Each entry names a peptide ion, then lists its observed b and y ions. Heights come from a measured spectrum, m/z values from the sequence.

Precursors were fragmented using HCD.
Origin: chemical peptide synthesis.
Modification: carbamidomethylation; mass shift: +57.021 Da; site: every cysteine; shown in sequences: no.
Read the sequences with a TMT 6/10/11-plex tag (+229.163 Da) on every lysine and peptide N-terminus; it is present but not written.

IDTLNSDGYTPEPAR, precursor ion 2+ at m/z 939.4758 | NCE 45
175.119 809 y1
246.156 40 y2
343.209 819 y3
343.254 290 b1
458.281 999 b2
559.329 689 b3
569.304 250 y5
670.352 30 y6
672.413 260 b4
786.456 170 b5
833.415 30 y7
873.488 30 b6
890.437 400 y8
988.515 170 b7
1045.536 110 b8
1092.496 30 y10

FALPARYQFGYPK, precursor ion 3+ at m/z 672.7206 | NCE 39
237.168 70 y2^2
376.276 500 y1
377.239 310 b1
443.279 130 b6^2
448.276 440 b2
473.328 999 y2
524.811 20 b7^2
561.360 619 b3
588.840 40 b8^2
636.392 80 y3
658.413 30 b4
690.885 90 b10^2
693.413 190 y4
728.401 170 y10^2
729.450 110 b5
784.943 70 y11^2
820.462 120 y12^2
840.482 130 y5
968.540 40 y6
1131.604 40 y7
1176.673 20 b8

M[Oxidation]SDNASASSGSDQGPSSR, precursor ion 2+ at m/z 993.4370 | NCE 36
175.119 62 y1
377.206 62 b1
503.257 125 y5
579.265 125 b3
631.316 999 y6
890.396 62 y9
977.428 125 y10
1064.460 125 y11
1135.497 125 y12
1222.529 125 y13
1293.567 125 y14
1355.558 62 b12
1407.609 437 y15
1522.636 125 y16
1609.668 125 y17

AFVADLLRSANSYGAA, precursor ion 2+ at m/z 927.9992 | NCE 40
161.092 60 y2
218.114 30 y3
301.207 999 b1
381.177 40 y4
448.276 789 b2
547.344 400 b3
558.342 90 b8^2
601.858 20 b9^2
618.381 190 b4
694.398 60 b11^2
733.408 959 b5
737.914 80 b12^2
819.446 30 b13^2
846.492 450 b6
847.957 90 b14^2
883.475 30 b15^2
896.422 50 y9
959.576 160 b7
1009.506 50 y10
1122.590 559 y11
1237.617 110 y12
1308.654 160 y13
1407.723 100 y14
1554.791 120 y15

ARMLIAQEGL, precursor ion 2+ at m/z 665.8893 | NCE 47
132.102 999 y1
189.123 755 y2
301.207 365 b1
407.762 633 b5^2
443.281 463 b6^2
457.308 487 b2
507.310 438 b7^2
571.831 97 b8^2
588.349 317 b3
701.433 707 b4
814.517 512 b5
885.554 463 b6
1013.613 122 b7

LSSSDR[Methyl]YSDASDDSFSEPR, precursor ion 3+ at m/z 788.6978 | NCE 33
175.119 100 y1
272.172 999 y2
343.254 110 b1
445.251 50 b6^2
488.246 30 y4
526.782 20 b7^2
627.812 579 b9^2
635.315 40 y5
706.846 40 b11^2
719.377 210 b5
722.347 250 y6
764.360 190 b12^2
821.873 280 b13^2
823.358 150 y14^2
837.374 120 y7
865.389 40 b14^2
952.401 40 y8
982.440 30 b16^2
1011.420 60 y18^2
1039.433 60 y9
1046.961 180 b17^2
1110.470 210 y10